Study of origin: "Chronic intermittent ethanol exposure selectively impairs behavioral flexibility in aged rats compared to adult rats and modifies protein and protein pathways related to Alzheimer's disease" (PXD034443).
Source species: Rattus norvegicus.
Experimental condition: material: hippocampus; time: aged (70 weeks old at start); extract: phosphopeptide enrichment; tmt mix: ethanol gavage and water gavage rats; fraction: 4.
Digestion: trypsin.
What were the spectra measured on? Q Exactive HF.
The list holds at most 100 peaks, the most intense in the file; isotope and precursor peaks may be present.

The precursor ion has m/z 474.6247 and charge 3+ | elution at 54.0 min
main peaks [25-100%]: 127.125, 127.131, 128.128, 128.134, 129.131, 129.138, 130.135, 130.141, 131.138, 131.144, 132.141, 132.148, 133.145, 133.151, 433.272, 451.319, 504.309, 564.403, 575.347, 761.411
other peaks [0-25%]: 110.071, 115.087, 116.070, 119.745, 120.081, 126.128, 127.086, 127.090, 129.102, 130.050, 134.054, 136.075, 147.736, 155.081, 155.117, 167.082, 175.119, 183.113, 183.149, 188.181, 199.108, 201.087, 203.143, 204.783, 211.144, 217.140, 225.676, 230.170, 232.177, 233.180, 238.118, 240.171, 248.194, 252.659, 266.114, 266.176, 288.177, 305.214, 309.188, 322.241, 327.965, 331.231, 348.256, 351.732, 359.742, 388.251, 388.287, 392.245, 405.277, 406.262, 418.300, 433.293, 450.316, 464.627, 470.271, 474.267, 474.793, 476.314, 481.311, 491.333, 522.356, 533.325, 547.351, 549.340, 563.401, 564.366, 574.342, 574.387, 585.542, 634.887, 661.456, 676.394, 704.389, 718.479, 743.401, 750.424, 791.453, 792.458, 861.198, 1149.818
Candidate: [+304.2071]-QAAEGPLK[+304.2071]
Match confidence: confident
PTMs: a TMTpro tag on the N-terminus and a TMTpro tag on K8; Molecular formula: C51[13C]14H110N12[15N]4O18; Error: -0.9 ppm; Intensity explained: 81%; Precursor neutral mass: 1420.852 Da
Fragment annotation:
y1	451.319
y2	564.403
y3	661.456
y3²⁺	331.231
y4	718.479
y4²⁺	359.742
b1	433.272
b2	504.309
b3	575.347
b4	704.389
b5	761.411
b5-H2O	743.401
a1	405.277
a2	476.314
a3	547.351
a4	676.394
internal-GP-CO	127.086
internal-GP	155.081
internal-PL-CO	183.149
internal-AE	201.087
internal-PL	211.144
cleaved tag	305.214
reporter	126.128
reporter	127.125
reporter	127.131
reporter	128.128
reporter	128.134
reporter	129.131
reporter	129.138
reporter	130.135
reporter	130.141
reporter	131.138
reporter	131.144
reporter	132.141
reporter	132.148
reporter	133.145
reporter	133.151